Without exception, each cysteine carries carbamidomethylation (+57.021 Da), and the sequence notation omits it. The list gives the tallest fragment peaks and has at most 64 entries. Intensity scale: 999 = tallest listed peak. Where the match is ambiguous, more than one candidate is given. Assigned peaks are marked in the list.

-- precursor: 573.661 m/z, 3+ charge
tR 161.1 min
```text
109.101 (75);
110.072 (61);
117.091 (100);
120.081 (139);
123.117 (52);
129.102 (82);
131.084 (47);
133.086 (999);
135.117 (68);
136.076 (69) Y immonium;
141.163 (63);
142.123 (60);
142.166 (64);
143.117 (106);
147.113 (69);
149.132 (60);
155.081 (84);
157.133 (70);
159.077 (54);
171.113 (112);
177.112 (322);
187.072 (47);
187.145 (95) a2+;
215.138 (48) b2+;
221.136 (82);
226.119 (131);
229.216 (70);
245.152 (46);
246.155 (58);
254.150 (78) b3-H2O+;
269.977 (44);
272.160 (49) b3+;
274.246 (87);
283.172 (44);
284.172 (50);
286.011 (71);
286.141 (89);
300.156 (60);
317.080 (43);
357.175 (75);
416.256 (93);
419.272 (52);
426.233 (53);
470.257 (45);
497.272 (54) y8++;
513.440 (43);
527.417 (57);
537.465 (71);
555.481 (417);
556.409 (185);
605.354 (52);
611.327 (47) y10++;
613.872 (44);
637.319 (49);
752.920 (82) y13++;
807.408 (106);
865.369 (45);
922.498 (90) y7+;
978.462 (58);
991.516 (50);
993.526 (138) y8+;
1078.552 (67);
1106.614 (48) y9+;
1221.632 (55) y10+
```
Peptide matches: {"LTGLLDLALEKDYVR": 0.90}
Modified residues: none; Explained intensity: 14%; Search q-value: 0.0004; Neutral mass: 1717.961 Da; Stretches of unproven order: L1-T2, L9-R15

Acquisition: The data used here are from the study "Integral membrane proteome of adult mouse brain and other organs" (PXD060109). The sample analysed here came from Mus musculus. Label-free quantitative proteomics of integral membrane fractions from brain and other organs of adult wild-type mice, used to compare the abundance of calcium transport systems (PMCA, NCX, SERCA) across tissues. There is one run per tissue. Sample details: genotype: wild type; material: spleen; extract: integral membrane fraction (carbonate-extracted); time: adult. The protease here was trypsin.